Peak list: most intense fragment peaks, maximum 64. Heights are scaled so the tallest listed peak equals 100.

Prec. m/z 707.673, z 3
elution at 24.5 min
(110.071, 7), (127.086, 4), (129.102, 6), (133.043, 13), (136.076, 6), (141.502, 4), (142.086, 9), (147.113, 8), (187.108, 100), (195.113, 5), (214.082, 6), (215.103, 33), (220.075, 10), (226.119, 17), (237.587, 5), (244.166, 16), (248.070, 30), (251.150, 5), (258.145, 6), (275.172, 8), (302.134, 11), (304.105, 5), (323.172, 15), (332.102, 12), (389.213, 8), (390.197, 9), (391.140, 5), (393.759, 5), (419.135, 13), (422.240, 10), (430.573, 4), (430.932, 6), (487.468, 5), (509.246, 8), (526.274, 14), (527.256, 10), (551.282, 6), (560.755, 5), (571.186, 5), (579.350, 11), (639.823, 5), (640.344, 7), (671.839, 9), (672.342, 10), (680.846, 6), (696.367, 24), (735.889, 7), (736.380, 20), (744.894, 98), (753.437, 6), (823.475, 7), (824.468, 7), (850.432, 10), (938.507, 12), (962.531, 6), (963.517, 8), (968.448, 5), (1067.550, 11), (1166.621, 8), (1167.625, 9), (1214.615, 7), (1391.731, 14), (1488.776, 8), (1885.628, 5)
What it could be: {"DVSC(+57.02)GNPPQVENAIIHN(+0.98)QK": "85%"}
Formula: C88H141N27O32S; Calculated mass: 2119.9957 Da; Share of listed intensity explained: 74%
Matched peaks:
imm. H: 110.071
y1-H2O: 129.102
imm. C(cam): 133.043
y1: 147.113
a2: 187.108
internal-PP: 195.113
b2: 215.103
internal-SC(+57.02)-CO: 220.075
internal-PQ: 226.119
internal-SC(+57.02): 248.070
internal-IH: 251.150
y2-NH3: 258.145
y2: 275.172
b3: 302.134
internal-PPQ: 323.172
internal-C(+57.02)GN: 332.102
y3: 390.197
internal-SC(+57.02)GN: 419.135
internal-PPQV: 422.240
y4-H2O: 509.246
y4: 527.256
internal-PPQVE: 551.282
y5: 640.344
y12^2: 696.367
y13-H2O^2: 735.889
y13-NH3^2: 736.380
y13^2: 744.894
y6: 753.437
y7: 824.468
y8: 938.507
y9: 1067.550
y10: 1166.621
y10 13C: 1167.625
y12: 1391.731
y13: 1488.776

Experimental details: Protease used: trypsin. Spectra were acquired on Q Exactive.